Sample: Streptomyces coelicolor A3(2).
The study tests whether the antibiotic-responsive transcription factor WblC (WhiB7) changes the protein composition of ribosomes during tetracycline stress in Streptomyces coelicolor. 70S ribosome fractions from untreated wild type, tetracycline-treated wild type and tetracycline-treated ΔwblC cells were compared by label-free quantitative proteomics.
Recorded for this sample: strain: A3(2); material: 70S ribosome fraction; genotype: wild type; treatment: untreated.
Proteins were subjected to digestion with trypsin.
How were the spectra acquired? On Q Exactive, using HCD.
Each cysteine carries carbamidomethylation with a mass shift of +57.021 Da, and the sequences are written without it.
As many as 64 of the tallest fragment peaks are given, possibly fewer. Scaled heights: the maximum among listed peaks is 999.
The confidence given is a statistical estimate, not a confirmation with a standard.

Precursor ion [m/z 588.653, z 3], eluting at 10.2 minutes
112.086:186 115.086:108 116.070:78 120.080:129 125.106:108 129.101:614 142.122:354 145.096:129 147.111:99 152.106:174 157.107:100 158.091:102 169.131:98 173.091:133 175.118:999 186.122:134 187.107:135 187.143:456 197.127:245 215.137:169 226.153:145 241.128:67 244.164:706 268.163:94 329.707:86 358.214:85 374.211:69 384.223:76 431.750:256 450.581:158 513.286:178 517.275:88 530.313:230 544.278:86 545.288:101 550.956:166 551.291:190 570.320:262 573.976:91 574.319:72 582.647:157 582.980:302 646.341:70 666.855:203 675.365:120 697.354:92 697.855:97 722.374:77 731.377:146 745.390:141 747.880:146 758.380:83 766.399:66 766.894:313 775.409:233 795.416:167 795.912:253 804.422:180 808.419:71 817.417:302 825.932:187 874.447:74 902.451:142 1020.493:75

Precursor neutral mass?
A neutral mass of 1762.937 Da follows from (m/z − 1.00728) × 3.

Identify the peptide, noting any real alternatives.
  LTAETRTEFGKGAARR - 99%

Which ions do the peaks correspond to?
175.118 = y1+, 187.143 = a2+, 766.894 = y14-NH3++, 582.980 = p-NH3+++, 817.417 = y15-NH3++, 431.750 = y8++, 795.912 = b15++ iso1, 197.127 = b2-H2O+, 775.409 = y14++, 530.313 = y5+, 666.855 = y12-NH3++, 551.291 = y15+++ iso1, 825.932 = y15++, 112.086 = Imm-R-NH3, 513.286 = y5-NH3+, 215.137 = b2+, 795.416 = b15++, 550.956 = y15+++, 582.647 = p-H2O+++, 731.377 = y13-NH3++, 902.451 = b8+, 186.122 = int. GK, 173.091 = int. TA, 120.080 = Imm-F, 145.096 = int. TA-CO, 675.365 = y12++, 158.091 = y1-NH3+, 157.107 = y1-H2O+, 268.163 = b3-H2O+, 517.275 = y14+++, 329.707 = y6++, 358.214 = y7++, 766.399 = y14-H2O++